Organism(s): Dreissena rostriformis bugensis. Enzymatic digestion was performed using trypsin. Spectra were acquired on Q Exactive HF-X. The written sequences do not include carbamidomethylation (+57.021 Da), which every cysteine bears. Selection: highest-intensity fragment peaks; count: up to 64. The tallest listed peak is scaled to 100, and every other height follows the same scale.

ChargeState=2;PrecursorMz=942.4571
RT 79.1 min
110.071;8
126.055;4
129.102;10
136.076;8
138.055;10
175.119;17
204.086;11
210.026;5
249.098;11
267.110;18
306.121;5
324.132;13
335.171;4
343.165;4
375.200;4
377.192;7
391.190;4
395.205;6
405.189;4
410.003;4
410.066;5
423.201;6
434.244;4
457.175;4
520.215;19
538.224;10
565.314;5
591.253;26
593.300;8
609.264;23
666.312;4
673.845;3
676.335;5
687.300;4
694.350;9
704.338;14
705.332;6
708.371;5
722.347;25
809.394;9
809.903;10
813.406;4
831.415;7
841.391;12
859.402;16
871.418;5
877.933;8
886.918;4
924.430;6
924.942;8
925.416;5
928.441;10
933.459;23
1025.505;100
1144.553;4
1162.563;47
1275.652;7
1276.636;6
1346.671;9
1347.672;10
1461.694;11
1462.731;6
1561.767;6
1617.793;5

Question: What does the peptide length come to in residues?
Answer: The peptide is 17 residues long.

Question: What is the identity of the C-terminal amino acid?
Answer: The residue is arginine (R).

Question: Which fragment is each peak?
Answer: 175.119: y1 +R, 391.190: y3 +SE, 708.371: y6 +GFL, 871.418: y7 +Y, 928.441: y8 +G, 1025.505: y9 +P, 1162.563: y10 +H, 1275.652: y11 +I, 1346.671: y12 +A, 673.845: y12^2, 1461.694: y13 +D, 1617.793: y15 +GV, 809.394: y15^2, 877.933: y16^2 +H, 267.110: b2 +EH, 324.132: b3 +G, 423.201: b4 +V, 538.224: b5 +D, 609.264: b6 +A, 722.347: b7 +I, 859.402: b8 +H, 1144.553: y10-18, 249.098: b2-18, 306.121: b3-18, 405.189: b4-18, 520.215: b5-18, 591.253: b6-18, 704.338: b7-18, 841.391: b8-18, 395.205: a4, 694.350: a7, 831.415: a8, 933.459: p-18^2, 110.071: imm. H, 136.076: imm. Y, 809.903: y15^2+i, 1347.672: y12+i

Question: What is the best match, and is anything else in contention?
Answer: EHGVDAIHPGYGFLSER
Chance of being right: 0.99

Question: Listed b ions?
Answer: b2, b3, b4, b5, b6, b7 and b8.